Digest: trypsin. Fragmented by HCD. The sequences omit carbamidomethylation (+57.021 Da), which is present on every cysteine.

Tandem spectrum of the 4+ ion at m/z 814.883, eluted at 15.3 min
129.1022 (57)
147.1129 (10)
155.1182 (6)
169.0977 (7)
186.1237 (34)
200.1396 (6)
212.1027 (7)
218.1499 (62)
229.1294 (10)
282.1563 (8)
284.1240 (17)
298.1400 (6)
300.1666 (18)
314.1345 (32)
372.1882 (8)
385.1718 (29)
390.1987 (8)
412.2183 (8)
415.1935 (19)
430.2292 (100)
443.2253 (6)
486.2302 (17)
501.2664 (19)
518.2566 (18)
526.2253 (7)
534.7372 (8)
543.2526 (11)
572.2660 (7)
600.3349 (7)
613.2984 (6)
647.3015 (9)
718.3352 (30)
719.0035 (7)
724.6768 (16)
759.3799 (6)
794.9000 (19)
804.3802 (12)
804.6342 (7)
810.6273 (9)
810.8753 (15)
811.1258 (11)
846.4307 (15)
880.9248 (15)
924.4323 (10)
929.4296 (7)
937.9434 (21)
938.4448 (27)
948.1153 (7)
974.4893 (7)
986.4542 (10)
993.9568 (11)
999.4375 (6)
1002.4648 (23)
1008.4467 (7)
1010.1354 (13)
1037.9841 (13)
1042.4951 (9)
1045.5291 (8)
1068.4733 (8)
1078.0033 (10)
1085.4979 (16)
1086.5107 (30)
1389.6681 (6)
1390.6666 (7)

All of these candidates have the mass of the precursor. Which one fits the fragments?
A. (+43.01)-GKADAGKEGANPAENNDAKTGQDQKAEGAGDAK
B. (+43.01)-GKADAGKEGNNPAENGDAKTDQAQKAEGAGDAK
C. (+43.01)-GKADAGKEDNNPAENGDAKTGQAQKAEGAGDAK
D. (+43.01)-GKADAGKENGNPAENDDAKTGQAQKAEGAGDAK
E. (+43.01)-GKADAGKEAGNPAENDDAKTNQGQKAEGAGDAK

B, peptide (+43.01)-GKADAGKEGNNPAENGDAKTDQAQKAEGAGDAK.

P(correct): 0.99
Annotation:
ion	m/z
y1	147.1129
y2	218.1499
y4	390.1987
y6	518.2566
y7	647.3015
y8	718.3352
y9	846.4307
y10	974.4893
y11	1045.5291
y14	1389.6681
y15^2	759.3799
y16^2	794.9000
y18^2	880.9248
y19^2	937.9434
y20^2	1002.4648
y21^2	1037.9841
y22^2	1086.5107
y22^3	724.6768
y28^3	924.4323
y29^3	948.1153
y30^3	986.4542
y31^3	1010.1354
b2	229.1294
b3	300.1666
b4	415.1935
b5	486.2302
b6	543.2526
b11	1085.4979
y1-H2O	129.1022
y2-H2O	200.1396
y4-H2O	372.1882
y5-H2O	443.2253
y19-NH3^2	929.4296
y20-NH3^2	993.9568
y22-NH3^2	1078.0033
b2-NH3	212.1027
b3-H2O	282.1563
b6-NH3	526.2253
b11-NH3	1068.4733
b11-NH3^2	534.7372
precursor-NH3^4	810.6273
internal-PA	169.0977
internal-GK	186.1237
internal-PAE	298.1400
precursor-NH3^4 iso1	810.8753
precursor-NH3^4 iso2	811.1258
y19^2 iso1	938.4448
y14 iso1	1390.6666